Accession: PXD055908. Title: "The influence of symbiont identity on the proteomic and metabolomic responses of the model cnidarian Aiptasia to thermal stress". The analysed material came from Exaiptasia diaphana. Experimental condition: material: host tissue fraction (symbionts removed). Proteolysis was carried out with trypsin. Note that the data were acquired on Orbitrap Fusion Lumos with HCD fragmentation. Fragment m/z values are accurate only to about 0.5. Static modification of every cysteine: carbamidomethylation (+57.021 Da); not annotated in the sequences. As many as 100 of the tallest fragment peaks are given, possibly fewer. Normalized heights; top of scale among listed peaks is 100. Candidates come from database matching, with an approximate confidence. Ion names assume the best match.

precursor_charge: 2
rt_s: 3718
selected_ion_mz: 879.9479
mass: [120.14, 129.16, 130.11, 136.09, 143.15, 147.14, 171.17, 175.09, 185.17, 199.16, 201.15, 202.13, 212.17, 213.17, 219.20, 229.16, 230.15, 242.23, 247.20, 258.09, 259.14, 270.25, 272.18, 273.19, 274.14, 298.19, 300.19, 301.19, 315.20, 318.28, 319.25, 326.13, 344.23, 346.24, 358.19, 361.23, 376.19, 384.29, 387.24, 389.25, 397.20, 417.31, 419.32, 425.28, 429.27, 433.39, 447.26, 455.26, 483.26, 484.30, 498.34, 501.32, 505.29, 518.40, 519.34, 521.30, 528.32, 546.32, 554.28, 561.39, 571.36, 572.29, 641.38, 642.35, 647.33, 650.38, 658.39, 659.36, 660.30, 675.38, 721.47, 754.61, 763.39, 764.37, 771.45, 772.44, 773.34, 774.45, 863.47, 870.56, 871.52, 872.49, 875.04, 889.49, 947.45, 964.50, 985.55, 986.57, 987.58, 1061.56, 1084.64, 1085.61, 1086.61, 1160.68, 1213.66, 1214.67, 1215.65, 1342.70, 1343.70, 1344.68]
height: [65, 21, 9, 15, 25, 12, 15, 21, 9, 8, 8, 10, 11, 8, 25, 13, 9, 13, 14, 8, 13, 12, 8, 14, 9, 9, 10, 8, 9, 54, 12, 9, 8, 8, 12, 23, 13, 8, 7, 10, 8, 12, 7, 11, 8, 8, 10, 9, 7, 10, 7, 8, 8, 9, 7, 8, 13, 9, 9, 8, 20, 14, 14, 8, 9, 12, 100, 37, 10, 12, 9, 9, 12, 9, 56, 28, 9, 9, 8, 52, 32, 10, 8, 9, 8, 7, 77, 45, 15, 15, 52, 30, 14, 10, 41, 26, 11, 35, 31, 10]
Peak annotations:
ion	m/z
y6	658.39
y9	985.55
immonium F	120.14
y7	771.45
b3	318.28
y8	870.56
y10	1084.64
y9 isotope	986.57
y11	1213.66
y6 isotope	659.36
y12	1342.70
y12 isotope	1343.70
y10 isotope	1085.61
y7 isotope	772.44
y11 isotope	1214.67
a2	143.15
y3	361.23
y1	175.09
b2	171.17
y6-NH3	641.38
b5-H2O	528.32
b6	675.38
b4	417.31
b3-H2O	300.19
a4	389.25
b5	546.32
a5	518.40
b8	889.49
b7	774.45
y13²⁺	721.47
a6	647.33
y3-NH3	344.23
y6-NH3 isotope	642.35
y5	561.39
ID: GIFVEEVDVLPAEGER
Confidence in the match: very high
Mods: none
Calculated monoisotopic mass: 1757.8836 Da
Explained intensity: 57%
Backbone bonds with an ion: 12 of 15
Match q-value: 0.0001
Source protein: PLAT domain-containing protein (A0A913YSR0)
Taxon: Exaiptasia diaphana
Observed mass: 1757.881 Da
Order not shown by the fragments: G1-I2, A12-E13, G14-E15